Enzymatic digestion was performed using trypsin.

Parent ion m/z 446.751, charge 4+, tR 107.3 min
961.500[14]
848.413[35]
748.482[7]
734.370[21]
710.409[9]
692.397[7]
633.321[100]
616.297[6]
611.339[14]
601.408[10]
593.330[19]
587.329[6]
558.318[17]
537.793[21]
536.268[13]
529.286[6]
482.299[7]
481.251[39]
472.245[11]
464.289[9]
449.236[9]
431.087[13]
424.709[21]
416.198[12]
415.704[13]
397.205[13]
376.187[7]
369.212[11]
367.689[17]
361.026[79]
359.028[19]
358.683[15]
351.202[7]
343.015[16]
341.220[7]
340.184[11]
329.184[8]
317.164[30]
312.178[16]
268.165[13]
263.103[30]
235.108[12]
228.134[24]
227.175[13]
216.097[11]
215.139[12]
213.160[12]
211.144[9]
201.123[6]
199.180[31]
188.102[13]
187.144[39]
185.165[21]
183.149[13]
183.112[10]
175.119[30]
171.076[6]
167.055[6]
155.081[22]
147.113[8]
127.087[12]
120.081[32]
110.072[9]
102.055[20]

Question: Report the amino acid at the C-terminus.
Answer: R, that is, arginine.

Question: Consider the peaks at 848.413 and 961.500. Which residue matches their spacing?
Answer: They sit 113.087 apart, and that matches leucine or isoleucine (L/I) (residue mass 113.084).

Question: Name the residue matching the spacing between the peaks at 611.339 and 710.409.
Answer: Subtraction gives 99.070, which matches the residue mass of valine (V) (99.068).

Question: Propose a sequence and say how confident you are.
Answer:
  TLGPLEVILNTPSHHR	confident

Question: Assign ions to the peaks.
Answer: [(633.321, "y5"), (481.251, "y8^2"), (187.144, "a2"), (848.413, "y7"), (199.180, "internal IL-CO"), (317.164, "y5^2"), (175.119, "y1"), (228.134, "internal LN"), (155.081, "internal GP"), (734.370, "y6"), (424.709, "y7^2"), (185.165, "internal VI-CO"), (537.793, "y9^2"), (102.055, "imm. E"), (593.330, "b6-H2O"), (367.689, "y6^2"), (312.178, "y2"), (358.683, "y6-H2O^2"), (611.339, "b6"), (961.500, "y8"), (268.165, "internal LGP"), (536.268, "y4"), (397.205, "internal GPLE"), (183.149, "internal PL-CO"), (227.175, "internal IL"), (415.704, "y7-H2O^2"), (188.102, "internal NT-CO"), (215.139, "b2"), (127.087, "internal GP-CO"), (213.160, "internal VI"), (416.198, "y7-NH3^2"), (340.184, "internal PLE"), (472.245, "y8-H2O^2"), (216.097, "internal NT"), (369.212, "b4"), (449.236, "y3"), (710.409, "b7"), (110.072, "imm. H"), (211.144, "internal PL"), (464.289, "b5-H2O"), (329.184, "internal LNT"), (692.397, "b7-H2O"), (341.220, "a4"), (482.299, "b5"), (351.202, "b4-H2O"), (529.286, "y9-NH3^2"), (587.329, "y10^2"), (616.297, "y5-NH3")]

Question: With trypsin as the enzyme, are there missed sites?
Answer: There are none.

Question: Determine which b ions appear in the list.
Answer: b2, b4, b5, b6 and b7.